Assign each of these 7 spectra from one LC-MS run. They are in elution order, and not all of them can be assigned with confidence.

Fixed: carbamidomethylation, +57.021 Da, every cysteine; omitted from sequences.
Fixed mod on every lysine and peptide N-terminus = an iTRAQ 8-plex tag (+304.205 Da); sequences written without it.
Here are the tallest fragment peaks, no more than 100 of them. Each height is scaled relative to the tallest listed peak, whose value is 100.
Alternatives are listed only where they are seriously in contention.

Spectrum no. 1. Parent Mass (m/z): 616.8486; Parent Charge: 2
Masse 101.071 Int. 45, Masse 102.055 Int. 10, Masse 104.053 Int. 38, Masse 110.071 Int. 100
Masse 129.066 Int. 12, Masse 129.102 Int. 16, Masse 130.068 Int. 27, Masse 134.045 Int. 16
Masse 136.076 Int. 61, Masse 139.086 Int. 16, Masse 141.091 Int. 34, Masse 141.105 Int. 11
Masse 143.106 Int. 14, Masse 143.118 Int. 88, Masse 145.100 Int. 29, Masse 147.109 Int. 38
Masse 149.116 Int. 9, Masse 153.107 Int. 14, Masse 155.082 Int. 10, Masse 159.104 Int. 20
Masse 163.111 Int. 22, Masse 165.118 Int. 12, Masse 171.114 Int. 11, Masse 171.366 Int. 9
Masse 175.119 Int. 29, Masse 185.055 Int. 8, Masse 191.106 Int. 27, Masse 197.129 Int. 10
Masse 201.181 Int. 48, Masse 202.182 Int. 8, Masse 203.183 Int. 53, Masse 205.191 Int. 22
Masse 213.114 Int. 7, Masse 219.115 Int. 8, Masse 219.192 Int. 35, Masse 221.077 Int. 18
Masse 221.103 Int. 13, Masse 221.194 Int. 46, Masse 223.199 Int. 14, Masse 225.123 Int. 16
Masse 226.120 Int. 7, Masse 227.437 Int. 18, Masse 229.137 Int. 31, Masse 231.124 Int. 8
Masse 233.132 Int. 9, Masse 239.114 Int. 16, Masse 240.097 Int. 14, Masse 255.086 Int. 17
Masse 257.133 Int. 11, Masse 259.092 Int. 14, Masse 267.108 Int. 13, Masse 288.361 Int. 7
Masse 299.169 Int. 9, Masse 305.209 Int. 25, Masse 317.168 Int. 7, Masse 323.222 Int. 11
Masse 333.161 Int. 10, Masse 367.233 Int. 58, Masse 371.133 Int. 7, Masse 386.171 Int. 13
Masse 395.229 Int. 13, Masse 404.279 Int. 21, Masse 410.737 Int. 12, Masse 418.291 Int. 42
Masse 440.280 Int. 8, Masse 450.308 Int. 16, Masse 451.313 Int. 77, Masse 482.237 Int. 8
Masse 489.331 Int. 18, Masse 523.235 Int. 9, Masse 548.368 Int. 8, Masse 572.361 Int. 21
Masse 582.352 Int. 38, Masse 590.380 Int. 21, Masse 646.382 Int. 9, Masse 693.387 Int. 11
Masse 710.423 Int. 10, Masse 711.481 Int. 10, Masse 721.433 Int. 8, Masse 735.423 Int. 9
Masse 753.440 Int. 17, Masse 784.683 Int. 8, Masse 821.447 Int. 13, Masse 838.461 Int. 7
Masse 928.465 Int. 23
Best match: no confident match

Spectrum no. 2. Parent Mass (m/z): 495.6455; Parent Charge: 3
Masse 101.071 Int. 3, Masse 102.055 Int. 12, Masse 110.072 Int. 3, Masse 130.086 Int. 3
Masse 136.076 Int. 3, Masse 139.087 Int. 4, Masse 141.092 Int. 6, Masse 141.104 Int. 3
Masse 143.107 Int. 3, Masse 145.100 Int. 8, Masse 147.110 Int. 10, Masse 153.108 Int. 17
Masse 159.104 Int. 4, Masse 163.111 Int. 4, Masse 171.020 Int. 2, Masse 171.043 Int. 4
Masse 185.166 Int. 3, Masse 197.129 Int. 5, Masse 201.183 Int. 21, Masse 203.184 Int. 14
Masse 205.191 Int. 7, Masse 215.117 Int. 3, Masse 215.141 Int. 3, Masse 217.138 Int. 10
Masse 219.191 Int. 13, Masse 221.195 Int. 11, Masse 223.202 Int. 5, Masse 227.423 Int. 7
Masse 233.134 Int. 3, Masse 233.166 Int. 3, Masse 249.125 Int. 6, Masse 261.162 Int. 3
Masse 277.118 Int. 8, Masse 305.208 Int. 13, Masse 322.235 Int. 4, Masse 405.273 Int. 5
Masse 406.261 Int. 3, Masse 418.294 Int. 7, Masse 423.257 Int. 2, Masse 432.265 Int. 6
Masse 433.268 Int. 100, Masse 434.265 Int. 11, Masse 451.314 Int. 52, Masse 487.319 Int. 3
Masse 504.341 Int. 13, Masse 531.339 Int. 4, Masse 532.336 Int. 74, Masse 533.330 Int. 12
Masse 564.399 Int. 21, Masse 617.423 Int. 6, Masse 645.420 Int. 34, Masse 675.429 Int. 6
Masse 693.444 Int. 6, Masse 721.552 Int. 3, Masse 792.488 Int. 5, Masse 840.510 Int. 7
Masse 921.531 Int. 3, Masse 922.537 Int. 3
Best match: QVLFELK, 0.85; else LNIFELK, 0.05
More than one sequence is compatible with the scan.
Mods: only the fixed ones
Identified fragments for the first candidate:
451.314 → y1
564.399 → y2
693.444 → y3
840.510 → y4
433.268 → b1
532.336 → b2
645.420 → b3
792.488 → b4
921.531 → b5
675.429 → y3-H2O
405.273 → a1
504.341 → a2
617.423 → a3
277.118 → FE internal
101.071 → immonium Q
102.055 → immonium E

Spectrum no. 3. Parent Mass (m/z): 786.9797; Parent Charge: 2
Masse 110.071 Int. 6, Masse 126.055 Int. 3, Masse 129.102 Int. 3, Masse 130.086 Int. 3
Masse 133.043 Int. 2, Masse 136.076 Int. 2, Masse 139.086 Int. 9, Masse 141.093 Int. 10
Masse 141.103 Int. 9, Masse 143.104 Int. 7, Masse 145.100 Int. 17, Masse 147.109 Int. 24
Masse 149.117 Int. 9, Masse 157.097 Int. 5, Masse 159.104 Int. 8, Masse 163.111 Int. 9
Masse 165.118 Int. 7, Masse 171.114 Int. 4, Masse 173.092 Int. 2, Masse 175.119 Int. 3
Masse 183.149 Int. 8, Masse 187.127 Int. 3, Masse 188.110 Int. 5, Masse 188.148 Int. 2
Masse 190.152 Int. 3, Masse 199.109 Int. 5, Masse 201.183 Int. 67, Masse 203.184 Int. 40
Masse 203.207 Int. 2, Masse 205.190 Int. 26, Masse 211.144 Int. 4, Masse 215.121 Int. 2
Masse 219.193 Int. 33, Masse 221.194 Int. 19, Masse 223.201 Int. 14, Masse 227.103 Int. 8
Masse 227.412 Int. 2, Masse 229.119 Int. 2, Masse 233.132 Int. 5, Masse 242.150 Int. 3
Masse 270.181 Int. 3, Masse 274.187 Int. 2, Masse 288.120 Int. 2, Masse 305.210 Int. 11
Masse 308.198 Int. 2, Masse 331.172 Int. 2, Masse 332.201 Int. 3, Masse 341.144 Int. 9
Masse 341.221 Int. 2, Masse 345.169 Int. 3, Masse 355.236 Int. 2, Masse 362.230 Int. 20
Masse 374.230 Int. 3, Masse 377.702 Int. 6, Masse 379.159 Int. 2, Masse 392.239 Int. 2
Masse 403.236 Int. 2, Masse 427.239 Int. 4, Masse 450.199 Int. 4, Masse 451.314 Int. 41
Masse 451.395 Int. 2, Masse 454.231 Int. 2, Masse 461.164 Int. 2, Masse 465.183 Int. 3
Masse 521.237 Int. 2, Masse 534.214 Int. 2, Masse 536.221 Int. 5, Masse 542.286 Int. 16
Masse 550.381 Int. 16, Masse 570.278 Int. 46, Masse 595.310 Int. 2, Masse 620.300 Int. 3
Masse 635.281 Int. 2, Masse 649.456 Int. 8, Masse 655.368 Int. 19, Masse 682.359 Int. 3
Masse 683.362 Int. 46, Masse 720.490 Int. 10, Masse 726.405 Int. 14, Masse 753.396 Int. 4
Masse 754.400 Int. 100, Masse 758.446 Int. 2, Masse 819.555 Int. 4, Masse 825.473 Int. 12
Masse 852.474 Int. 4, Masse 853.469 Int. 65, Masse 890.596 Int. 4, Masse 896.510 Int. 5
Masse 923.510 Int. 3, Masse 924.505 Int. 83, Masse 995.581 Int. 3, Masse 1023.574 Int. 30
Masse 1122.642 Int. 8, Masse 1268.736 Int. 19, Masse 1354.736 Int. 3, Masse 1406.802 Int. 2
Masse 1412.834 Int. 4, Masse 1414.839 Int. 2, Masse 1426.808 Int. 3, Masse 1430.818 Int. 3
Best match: SFGSAVIGVK, 0.30; else SFGSAVIVGK, 0.10
Two adjacent residues could be the other way round.
Identified fragments for the first candidate:
451.314 → y1
550.381 → y2
720.490 → y4
819.555 → y5
890.596 → y6
392.239 → b1
683.362 → b4
754.400 → b5
853.469 → b6
1023.574 → b8
1122.642 → b9
655.368 → a4
726.405 → a5
825.473 → a6
995.581 → a8
270.181 → VIG internal
305.210 → intact tag

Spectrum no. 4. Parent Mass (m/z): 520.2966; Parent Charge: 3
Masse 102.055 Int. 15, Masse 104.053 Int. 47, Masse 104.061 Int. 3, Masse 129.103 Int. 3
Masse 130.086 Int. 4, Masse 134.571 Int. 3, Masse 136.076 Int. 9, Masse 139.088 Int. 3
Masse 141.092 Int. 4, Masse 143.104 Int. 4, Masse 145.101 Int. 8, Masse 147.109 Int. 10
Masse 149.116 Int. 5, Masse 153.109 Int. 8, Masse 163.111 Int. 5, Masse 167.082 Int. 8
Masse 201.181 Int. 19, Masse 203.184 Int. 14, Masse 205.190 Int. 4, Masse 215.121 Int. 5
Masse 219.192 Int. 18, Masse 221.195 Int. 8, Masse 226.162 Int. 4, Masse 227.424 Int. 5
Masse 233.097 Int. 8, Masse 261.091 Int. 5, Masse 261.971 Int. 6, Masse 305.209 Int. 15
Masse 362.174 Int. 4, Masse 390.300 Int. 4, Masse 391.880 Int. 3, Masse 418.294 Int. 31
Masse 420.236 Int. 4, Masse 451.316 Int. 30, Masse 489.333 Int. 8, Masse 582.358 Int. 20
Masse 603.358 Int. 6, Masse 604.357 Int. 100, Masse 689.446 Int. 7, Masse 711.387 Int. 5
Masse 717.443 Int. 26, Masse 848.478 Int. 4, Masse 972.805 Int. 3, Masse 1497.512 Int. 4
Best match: IADLMEMK, 0.95
Mods: only the fixed ones
Identified fragments:
451.316 → y1
226.162 → y1^2
582.358 → y2
418.294 → b1
489.333 → b2
604.357 → b3
717.443 → b4
848.478 → b5
390.300 → a1
689.446 → a4
233.097 → ME-CO internal
261.091 → ME internal
102.055 → immonium E
104.053 → immonium M
305.209 → intact tag

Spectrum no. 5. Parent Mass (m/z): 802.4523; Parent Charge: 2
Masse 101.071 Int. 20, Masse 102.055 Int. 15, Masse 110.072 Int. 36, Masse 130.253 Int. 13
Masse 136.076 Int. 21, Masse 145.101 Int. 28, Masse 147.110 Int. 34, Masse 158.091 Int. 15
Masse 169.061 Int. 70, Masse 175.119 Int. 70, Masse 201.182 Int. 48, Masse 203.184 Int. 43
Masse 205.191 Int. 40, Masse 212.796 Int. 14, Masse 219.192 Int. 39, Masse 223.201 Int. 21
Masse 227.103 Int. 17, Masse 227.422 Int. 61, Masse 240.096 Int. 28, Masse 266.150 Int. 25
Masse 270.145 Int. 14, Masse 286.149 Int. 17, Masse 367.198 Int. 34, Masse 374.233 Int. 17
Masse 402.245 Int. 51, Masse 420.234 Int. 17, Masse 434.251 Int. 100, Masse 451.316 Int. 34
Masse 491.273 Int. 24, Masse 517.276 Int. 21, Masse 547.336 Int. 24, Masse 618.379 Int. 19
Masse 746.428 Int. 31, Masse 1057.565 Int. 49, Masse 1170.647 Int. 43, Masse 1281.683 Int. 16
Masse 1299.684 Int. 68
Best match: EIAQLVEDVQR, 0.90
Mods: only the fixed ones
Identified fragments:
175.119 → y1
402.245 → y3
517.276 → y4
1057.565 → y9
1170.647 → y10
434.251 → b1
547.336 → b2
618.379 → b3
746.428 → b4
158.091 → y1-NH3
286.149 → y2-NH3
101.071 → immonium Q
102.055 → immonium E

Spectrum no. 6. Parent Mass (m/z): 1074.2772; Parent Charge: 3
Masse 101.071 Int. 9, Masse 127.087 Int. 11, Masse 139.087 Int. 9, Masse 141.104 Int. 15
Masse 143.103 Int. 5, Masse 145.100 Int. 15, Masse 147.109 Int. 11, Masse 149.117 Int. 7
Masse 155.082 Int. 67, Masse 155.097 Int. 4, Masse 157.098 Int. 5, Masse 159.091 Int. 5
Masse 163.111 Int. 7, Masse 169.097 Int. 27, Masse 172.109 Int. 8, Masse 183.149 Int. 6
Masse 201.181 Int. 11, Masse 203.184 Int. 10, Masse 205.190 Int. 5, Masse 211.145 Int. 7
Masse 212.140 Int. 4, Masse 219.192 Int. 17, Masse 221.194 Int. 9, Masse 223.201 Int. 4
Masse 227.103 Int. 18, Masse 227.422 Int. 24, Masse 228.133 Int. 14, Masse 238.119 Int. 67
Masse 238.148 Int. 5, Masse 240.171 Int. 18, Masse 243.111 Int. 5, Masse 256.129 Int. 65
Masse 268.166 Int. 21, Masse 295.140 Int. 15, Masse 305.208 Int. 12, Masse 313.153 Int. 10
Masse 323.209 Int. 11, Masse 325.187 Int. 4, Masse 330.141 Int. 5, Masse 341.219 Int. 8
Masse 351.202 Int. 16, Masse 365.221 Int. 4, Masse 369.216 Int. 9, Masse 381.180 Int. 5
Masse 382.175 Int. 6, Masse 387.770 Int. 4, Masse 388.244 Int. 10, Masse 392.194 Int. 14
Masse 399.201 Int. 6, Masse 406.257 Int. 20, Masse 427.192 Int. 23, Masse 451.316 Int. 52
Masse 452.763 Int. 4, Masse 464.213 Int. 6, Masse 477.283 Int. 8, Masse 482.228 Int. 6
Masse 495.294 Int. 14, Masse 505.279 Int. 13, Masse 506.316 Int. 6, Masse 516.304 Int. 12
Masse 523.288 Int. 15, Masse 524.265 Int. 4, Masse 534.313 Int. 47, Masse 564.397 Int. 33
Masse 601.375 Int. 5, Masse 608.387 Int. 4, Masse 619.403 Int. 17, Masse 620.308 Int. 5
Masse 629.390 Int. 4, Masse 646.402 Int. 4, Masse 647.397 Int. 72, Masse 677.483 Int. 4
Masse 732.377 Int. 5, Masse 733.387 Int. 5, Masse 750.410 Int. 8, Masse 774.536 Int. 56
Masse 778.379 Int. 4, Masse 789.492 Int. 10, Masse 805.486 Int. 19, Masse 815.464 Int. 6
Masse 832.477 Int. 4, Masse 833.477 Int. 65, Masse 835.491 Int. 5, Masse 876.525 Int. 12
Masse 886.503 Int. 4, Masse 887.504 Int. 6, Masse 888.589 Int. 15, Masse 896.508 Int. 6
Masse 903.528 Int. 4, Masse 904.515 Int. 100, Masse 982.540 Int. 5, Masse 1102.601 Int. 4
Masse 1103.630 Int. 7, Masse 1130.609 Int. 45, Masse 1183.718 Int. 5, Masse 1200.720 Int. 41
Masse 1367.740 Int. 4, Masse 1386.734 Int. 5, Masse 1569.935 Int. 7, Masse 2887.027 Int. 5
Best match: TQLWAPEPGTPGLPASLPSQNPILK, 0.99
Mods: only the fixed ones
Identified fragments:
451.316 → y1
564.397 → y2
677.483 → y3
774.536 → y4
387.770 → y4^2
888.589 → y5
1200.720 → y8
896.508 → y23^3
406.257 → b1
534.313 → b2
647.397 → b3
833.477 → b4
904.515 → b5
1130.609 → b7
516.304 → b2-H2O
629.390 → b3-H2O
815.464 → b4-H2O
886.503 → b5-H2O
506.316 → a2
619.403 → a3
805.486 → a4
876.525 → a5
127.087 → PG-CO internal
155.082 → PG internal
169.097 → AP internal
183.149 → LP-CO internal
211.145 → LP internal
227.103 → PE internal
238.119 → PGT-H2O internal
256.129 → PGT internal
268.166 → PGL internal
325.187 → NPI internal
330.141 → SQN internal
427.192 → PSQN internal
523.288 → PGTPGL internal
101.071 → immonium Q
159.091 → immonium W
305.208 → intact tag

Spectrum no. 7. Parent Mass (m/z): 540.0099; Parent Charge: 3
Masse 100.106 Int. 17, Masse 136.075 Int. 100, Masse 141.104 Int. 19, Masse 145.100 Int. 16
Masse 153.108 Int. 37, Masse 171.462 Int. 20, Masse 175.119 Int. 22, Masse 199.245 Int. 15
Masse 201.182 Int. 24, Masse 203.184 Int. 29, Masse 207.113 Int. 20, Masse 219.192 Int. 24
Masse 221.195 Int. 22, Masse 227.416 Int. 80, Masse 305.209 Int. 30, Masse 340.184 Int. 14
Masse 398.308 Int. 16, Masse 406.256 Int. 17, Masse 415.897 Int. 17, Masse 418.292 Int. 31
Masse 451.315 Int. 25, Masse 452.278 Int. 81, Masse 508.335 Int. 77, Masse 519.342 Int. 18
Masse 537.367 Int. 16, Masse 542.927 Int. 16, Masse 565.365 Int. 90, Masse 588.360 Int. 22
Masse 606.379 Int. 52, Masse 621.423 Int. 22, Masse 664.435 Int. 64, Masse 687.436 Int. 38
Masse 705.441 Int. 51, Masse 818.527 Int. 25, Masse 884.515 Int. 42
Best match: FLVYGLLGK, 0.95
Mods: only the fixed ones | Source protein: Fibronectin type-III domain-containing protein (A0A452FM33)
Identified fragments:
451.315 → y1
508.335 → y2
621.423 → y3
452.278 → b1
565.365 → b2
664.435 → b3
884.515 → b5
537.367 → a2
136.075 → immonium Y
305.209 → intact tag

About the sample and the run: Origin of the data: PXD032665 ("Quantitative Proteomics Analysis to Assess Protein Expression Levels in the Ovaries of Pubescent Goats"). Organism: Capra hircus. The sample: strain: Anhui white goat; material: ovary; itraq mix: prepubertal and pubertal ovaries. Digestion protease: trypsin. The instrument was Q Exactive HF.